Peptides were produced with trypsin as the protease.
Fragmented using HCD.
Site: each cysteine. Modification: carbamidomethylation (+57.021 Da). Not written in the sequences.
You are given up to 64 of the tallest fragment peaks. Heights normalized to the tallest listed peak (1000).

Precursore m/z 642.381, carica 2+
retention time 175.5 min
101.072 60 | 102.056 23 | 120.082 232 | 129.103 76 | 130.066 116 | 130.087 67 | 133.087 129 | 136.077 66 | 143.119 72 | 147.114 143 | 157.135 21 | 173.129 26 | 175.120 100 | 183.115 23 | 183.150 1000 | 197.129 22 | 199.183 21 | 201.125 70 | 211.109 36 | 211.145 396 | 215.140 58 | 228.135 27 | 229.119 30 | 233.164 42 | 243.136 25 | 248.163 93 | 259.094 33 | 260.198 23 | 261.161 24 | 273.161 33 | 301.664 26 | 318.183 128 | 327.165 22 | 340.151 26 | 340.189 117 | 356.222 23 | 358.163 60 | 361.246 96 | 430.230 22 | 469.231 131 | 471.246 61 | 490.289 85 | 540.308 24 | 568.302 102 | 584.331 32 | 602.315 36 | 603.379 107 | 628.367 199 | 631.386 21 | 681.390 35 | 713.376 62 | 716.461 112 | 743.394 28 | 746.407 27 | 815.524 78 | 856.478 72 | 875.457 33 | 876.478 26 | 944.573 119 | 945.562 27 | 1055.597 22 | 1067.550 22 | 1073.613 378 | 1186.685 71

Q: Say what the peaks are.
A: [(147.11, "y1 +K"), (248.16, "y2 +T"), (361.25, "y3 +L"), (490.29, "y4 +E"), (603.38, "y5 +I"), (716.46, "y6 +I"), (815.52, "y7 +V"), (944.57, "y8 +E"), (1073.61, "y9 +Q[Deamidated]"), (1186.69, "y10 +I"), (211.15, "b2 +PI"), (340.19, "b3 +Q[Deamidated]"), (469.23, "b4 +E"), (568.30, "b5 +V"), (681.39, "b6 +I"), (129.10, "y1-H2O"), (130.09, "y1-NH3"), (1055.60, "y9-H2O"), (183.15, "a2"), (540.31, "a5"), (197.13, "int(LT-H2O)"), (201.13, "int(EV-CO)"), (211.11, "int(EV-H2O)"), (215.14, "int(LT)"), (229.12, "int(EV)"), (243.14, "int(IQ[Deamidated])"), (259.09, "int(Q[Deamidated]E)"), (340.15, "int(Q[Deamidated]EV-H2O)"), (356.22, "int(IIE)"), (358.16, "int(Q[Deamidated]EV)"), (471.25, "int(IQ[Deamidated]EV)"), (102.06, "imm(E)")]

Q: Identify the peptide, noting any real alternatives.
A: PIQ[Deamidated]EVIIELTK - 99%